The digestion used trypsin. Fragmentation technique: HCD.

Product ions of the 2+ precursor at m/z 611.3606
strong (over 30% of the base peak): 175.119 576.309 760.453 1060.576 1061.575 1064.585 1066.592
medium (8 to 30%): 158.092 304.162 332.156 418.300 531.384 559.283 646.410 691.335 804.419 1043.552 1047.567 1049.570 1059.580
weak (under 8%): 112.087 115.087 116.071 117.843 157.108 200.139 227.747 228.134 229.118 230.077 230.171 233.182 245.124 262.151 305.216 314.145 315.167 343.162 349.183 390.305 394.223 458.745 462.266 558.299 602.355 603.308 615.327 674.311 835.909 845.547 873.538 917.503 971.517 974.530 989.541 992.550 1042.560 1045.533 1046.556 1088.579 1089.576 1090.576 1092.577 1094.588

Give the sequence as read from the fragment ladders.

The neutral mass of the precursor (m/z 611.3606, 2+) is 1220.707 Da.

y series | from C-terminus | start H2O + H+ (19.018):
y1 175.119: +156.101 = R
y2 262.151: +87.032 = S
y3 349.183: +87.032 = S
y4 462.266: +113.083 = L/I
y5 576.309: +114.043 = N
y6 691.335: +115.026 = D
y7 804.419: +113.084 = L/I
Last y ion to whole peptide (MH+): 417.29 = L/I with the terminal +304.21

b series from the N-terminal end, starting value H+ (1.007):
b1 418.300: +417.293 = L/I with the terminal +304.21
b2 531.384: +113.084 = L/I
b3 646.410: +115.026 = D
b4 760.453: +114.043 = N
b5 873.538: +113.085 = L/I
Whole peptide (MH+, less water) minus the last b ion: 330.17 = a stretch that the mass alone does not identify

With a calculated mass of 1220.705 Da, [TMTpro]-LIDNISSR is the matched peptide. The steps do not tell L from I, so the letters chosen there are not shown by the ladders.

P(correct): 99%
Matched peaks: imm R-NH3 (112.087); y_1-H2O+ (157.108); y_1-NH3+ (158.092); y_1+ (175.119); int. NI-CO (200.139); int. NI (228.134); int. ID (229.118); int. DN (230.077); y_2-NH3+ (245.124); y_2+ (262.151); whole tag (305.216); int. NIS (315.167); y_3-NH3+ (332.156); int. IDN (343.162); y_3+ (349.183); a_1+ (390.305); b_1+ (418.300); y_4+ (462.266); b_2+ (531.384); y_5-H2O+ (558.299); y_5-NH3+ (559.283); y_5+ (576.309); p-H2O++ (602.355); b_3+ (646.410); y_6-NH3+ (674.311); y_6+ (691.335); b_4+ (760.453); y_7+ (804.419); a_5+ (845.547); b_5+ (873.538)